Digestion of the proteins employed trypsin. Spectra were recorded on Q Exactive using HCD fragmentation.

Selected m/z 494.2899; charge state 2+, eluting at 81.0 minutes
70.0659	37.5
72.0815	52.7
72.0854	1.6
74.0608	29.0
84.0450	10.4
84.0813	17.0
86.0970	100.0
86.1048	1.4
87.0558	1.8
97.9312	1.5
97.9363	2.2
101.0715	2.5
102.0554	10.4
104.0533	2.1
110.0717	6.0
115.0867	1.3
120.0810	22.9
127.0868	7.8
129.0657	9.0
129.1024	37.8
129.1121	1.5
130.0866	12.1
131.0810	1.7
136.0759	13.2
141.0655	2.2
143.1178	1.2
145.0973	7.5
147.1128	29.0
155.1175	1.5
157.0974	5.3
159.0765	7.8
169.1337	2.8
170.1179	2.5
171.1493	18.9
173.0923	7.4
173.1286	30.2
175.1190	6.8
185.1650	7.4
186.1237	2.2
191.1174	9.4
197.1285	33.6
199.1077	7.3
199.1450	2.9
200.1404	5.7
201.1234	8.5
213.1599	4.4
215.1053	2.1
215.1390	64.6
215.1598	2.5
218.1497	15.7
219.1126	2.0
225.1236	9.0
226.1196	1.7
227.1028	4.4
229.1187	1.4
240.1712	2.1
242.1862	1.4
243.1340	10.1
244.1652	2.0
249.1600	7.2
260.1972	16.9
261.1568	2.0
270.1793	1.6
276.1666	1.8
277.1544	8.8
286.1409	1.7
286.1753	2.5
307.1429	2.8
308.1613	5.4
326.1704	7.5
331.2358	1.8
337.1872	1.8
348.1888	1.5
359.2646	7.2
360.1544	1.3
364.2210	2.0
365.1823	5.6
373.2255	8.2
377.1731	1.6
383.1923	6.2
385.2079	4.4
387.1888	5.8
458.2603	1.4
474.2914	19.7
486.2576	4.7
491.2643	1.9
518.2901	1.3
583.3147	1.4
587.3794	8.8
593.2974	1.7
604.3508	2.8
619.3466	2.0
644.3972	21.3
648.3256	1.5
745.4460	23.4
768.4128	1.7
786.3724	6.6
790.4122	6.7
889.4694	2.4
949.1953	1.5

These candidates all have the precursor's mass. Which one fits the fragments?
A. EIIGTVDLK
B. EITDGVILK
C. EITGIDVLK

Selected: C, EITGIDVLK. Matched b and y ions: 6 for A, 6 for B and 9 for C.

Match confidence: confident, 99%
Fragment matches: {"immonium V": 72.0815, "immonium T": 74.0608, "immonium E-H2O": 84.0450, "immonium K-NH3": 84.0813, "immonium L/I": 86.0970, "a1": 102.0554, "y1-H2O": 129.1024, "y1-NH3": 130.0866, "int. TG-CO": 131.0810, "int. TG-H2O": 141.0655, "y1": 147.1128, "int. TG": 159.0765, "int. VL-CO": 185.1650, "int. ID-CO": 201.1234, "int. VL": 213.1599, "a2": 215.1390, "b2-H2O": 225.1236, "int. ID": 229.1187, "y2-H2O": 242.1862, "b2": 243.1340, "y2": 260.1972, "int. GID": 286.1409, "b3-H2O": 326.1704, "y3": 359.2646, "y7-H2O 2+": 364.2210, "y7 2+": 373.2255, "b4-H2O": 383.1923, "int. GIDV": 385.2079, "int. TGID": 387.1888, "y4": 474.2914, "y5": 587.3794, "y6": 644.3972, "y7": 745.4460}